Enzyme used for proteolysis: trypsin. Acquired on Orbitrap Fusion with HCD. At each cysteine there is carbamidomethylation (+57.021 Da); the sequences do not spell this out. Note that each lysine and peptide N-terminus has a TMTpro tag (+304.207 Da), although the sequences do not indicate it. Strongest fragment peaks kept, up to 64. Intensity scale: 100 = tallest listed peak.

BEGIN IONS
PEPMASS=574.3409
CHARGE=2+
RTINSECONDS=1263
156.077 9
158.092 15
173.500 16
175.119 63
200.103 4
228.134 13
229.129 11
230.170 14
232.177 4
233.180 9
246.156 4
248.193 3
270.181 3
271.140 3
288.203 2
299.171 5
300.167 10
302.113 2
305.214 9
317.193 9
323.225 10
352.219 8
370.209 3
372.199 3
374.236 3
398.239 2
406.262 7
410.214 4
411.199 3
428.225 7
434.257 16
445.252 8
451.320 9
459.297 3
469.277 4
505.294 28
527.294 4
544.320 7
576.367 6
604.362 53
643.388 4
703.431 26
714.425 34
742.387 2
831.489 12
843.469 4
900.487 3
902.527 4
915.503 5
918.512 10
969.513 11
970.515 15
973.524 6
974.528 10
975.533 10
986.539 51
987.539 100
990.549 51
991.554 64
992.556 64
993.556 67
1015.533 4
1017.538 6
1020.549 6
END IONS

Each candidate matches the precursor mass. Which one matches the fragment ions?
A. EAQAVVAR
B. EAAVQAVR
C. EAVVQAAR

Choice C, EAVVQAAR. A count of matched b and y ions gives 7 for A, 5 for B and 13 for C.

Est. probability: 99%
Ion assignments: y1-NH3 158.092 | y1 175.119 | y2-NH3 229.129 | y2 246.156 | int(AVV) 270.181 | int(QAA) 271.140 | int(VQA) 299.171 | y3-NH3 300.167 | intact tag 305.214 | y3 317.193 | int(VQAA) 370.209 | int(AVVQ) 398.239 | a1 406.262 | y4-NH3 428.225 | b1 434.257 | y4 445.252 | b2 505.294 | y5-NH3 527.294 | y5 544.320 | a3 576.367 | b3 604.362 | y6 643.388 | b4 703.431 | y7 714.425 | b5 831.489 | b6 902.527